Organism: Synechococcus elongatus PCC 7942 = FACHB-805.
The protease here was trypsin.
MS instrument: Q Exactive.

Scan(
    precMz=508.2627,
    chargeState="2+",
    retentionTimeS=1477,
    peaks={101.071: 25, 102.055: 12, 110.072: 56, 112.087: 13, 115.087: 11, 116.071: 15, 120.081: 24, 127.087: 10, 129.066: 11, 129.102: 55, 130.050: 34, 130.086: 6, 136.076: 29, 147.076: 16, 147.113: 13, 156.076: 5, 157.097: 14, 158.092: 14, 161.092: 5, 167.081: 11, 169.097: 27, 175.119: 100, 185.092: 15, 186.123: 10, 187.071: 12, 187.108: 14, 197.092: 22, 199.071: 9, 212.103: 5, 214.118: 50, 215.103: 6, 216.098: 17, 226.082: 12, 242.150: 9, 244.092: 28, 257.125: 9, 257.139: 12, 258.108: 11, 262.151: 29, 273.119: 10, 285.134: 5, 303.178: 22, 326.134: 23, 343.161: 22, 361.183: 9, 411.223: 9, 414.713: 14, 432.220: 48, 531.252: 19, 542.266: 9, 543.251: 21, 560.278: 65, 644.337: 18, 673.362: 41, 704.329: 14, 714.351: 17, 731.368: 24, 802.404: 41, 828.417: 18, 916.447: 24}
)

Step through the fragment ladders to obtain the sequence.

In neutral form, the 2+ precursor at m/z 508.2627 has a mass of 1014.511 Da.

In the y series, reading runs from the C-terminus and begins at water plus a proton (19.018):
y1 175.119: +156.101 = R
y? 361.183: +186.064 = a mass that would fit W, or A + D, or E + G
y? 432.220: +71.037 = A
y? 560.278: +128.058 = Q
y? 673.362: +113.084 = L/I
y? 802.404: +129.042 = E
y? 916.447: +114.043 = N
Going from the last y ion to the whole peptide (MH+): 99.07 = V

Stepping through the b ions from the N-terminus, beginning from a proton (1.007):
b2 214.118: +213.111 = a mass that would fit G + R, or N + V
b3 343.161: +129.043 = E

Putting the steps together: VNELQA[gap 186.064]R. This is not a full sequence. L is written for L/I.

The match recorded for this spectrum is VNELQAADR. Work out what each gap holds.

186.064 Da is AD, whose residues add up to 186.064.
The peptide's calculated mass is 1014.509 Da.

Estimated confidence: 0.99
Marked peaks: y1 (175.119); y3 (361.183); y4 (432.220); y5 (560.278); y6 (673.362); y7 (802.404); y8 (916.447); b2 (214.118); b3 (343.161); y1-NH3 (158.092); y2-NH3 (273.119); y5-H2O (542.266); y5-NH3 (543.251); b2-NH3 (197.092); b3-NH3 (326.134); a2 (186.123); int. AD (187.071); int. NE-CO (216.098); int. NE-H2O (226.082); int. LQ (242.150); int. NE (244.092); int. AAD (258.108); imm(Q) (101.071); imm(E) (102.055); imm(R-NH3) (112.087)